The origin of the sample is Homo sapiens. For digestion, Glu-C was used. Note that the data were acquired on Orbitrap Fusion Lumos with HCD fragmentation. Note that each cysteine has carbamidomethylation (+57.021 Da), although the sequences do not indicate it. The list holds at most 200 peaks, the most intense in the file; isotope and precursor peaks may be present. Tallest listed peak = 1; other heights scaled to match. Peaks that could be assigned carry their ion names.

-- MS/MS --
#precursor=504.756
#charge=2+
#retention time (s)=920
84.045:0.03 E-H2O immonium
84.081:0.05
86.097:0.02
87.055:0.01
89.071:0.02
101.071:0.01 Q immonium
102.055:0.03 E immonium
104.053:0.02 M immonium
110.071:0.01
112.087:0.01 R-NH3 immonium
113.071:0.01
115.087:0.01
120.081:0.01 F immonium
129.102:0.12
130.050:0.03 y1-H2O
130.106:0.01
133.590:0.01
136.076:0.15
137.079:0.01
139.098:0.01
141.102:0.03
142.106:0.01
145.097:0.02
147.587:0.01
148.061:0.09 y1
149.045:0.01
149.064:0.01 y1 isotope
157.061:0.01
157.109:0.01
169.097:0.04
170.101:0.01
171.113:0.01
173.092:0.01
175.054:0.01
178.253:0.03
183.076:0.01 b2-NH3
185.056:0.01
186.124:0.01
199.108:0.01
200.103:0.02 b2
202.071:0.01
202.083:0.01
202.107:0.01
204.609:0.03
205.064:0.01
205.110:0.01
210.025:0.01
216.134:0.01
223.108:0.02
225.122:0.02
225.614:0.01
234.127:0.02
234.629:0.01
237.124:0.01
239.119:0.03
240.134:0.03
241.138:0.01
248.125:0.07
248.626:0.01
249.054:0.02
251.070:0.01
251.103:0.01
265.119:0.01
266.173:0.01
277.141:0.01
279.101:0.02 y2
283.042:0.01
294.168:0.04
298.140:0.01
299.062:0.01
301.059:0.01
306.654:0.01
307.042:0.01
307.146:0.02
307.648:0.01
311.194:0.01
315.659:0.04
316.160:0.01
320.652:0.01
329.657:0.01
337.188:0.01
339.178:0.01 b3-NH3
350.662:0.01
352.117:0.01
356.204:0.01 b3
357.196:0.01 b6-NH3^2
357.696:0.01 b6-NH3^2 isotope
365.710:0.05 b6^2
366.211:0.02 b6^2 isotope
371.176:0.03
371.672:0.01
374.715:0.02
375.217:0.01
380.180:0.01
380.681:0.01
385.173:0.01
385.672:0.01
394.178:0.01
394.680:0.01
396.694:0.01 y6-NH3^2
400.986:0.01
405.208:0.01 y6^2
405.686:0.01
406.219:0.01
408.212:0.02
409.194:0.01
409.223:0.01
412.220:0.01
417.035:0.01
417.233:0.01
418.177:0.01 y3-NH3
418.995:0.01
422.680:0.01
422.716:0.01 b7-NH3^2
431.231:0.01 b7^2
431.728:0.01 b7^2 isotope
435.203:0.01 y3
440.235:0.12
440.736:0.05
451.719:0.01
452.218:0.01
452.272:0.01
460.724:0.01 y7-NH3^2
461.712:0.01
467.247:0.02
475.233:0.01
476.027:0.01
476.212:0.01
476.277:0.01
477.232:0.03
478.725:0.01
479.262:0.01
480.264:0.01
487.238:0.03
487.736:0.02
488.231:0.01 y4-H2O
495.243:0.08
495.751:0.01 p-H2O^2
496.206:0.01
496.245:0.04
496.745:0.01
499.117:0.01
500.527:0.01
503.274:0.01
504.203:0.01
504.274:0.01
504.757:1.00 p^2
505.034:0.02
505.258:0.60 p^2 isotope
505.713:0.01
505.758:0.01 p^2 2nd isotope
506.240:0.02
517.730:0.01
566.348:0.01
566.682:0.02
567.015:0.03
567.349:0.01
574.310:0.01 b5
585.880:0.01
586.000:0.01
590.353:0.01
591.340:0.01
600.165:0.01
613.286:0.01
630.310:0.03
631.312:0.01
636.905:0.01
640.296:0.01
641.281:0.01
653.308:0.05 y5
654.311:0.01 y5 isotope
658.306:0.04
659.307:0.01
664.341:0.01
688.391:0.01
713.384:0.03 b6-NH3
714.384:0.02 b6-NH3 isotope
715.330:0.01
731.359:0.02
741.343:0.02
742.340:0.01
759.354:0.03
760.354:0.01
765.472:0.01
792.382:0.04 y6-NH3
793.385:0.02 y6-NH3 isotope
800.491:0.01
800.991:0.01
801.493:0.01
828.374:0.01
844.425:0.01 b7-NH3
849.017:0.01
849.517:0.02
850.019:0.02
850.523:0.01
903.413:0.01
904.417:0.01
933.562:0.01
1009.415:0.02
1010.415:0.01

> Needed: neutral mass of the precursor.
1007.497 Da, which is the difference m/z − 1.00728 multiplied by 2.

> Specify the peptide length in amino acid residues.
Peptide length = 8 residues.

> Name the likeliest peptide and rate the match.
1. AQRFARME - 0.95

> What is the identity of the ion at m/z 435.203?
The peak at m/z 435.203 is the ion y3, which here means the last 3 residues (RME), charge 1+.